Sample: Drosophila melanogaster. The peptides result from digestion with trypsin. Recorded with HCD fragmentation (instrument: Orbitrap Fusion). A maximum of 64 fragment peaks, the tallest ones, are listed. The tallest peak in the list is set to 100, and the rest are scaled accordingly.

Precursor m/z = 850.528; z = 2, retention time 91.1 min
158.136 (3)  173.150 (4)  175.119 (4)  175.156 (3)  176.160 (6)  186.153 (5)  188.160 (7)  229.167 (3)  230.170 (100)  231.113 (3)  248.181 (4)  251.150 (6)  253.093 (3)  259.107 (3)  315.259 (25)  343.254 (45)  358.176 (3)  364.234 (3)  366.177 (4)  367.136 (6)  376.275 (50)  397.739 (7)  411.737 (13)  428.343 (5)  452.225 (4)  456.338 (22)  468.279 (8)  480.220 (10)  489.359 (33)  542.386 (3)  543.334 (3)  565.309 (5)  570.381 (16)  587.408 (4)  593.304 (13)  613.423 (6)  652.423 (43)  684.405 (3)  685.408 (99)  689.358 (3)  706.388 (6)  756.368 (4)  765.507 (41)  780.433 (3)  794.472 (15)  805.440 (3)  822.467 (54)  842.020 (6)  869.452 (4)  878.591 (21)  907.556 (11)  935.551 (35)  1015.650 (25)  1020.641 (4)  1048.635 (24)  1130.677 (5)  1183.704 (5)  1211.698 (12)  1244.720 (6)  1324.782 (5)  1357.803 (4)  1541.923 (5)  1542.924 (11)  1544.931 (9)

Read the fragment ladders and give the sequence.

The precursor has m/z 850.528 and charge 2+, which gives a neutral mass of 1699.041 Da.

The y ladder begins at 19.018 (water plus a proton) and is read from the C-terminus:
y1 376.275: +357.257 = K(+229.16)
y2 489.359: +113.084 = L/I
y3 652.423: +163.064 = Y
y4 765.507: +113.084 = L/I
y5 878.591: +113.084 = L/I
y6 1015.650: +137.059 = H
y7 1130.677: +115.027 = D
y8 1244.720: +114.043 = N
y9 1357.803: +113.083 = L/I
Step from the last y ion to MH+: 342.25 = L/I with the terminal +229.16

The b ladder begins at 1.007 (a proton) and is read from the N-terminus:
b1 343.254: +342.247 = L/I with the terminal +229.16
b2 456.338: +113.084 = L/I
b3 570.381: +114.043 = N
b4 685.408: +115.027 = D
b5 822.467: +137.059 = H
b6 935.551: +113.084 = L/I
b7 1048.635: +113.084 = L/I
b8 1211.698: +163.063 = Y
b9 1324.782: +113.084 = L/I
Final b -> MH+ less water: 357.26 = K(+229.16)

The matching peptide is [TMT6plex]-LLNDHLLYLK[TMT6plex]; 1699.044 Da is its calculated mass. These steps cannot tell L from I.

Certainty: almost certain
Fragment assignments: 230.170 (cleaved tag), 251.150 (internal-HL), 253.093 (internal-DH), 315.259 (a1), 343.254 (b1), 364.234 (internal-HLL), 366.177 (internal-DHL), 367.136 (internal-NDH), 376.275 (y1), 411.737 (b5(2+)), 428.343 (a2), 456.338 (b2), 468.279 (b6(2+)), 480.220 (internal-LNDH), 489.359 (y2), 542.386 (a3), 570.381 (b3), 652.423 (y3), 685.408 (b4), 765.507 (y4), 794.472 (a5), 805.440 (b5-NH3), 822.467 (b5), 842.020 (precursor-NH3(2+)), 878.591 (y5), 907.556 (a6), 935.551 (b6), 1015.650 (y6), 1020.641 (a7), 1048.635 (b7), 1130.677 (y7), 1183.704 (a8), 1211.698 (b8), 1244.720 (y8), 1324.782 (b9), 1357.803 (y9)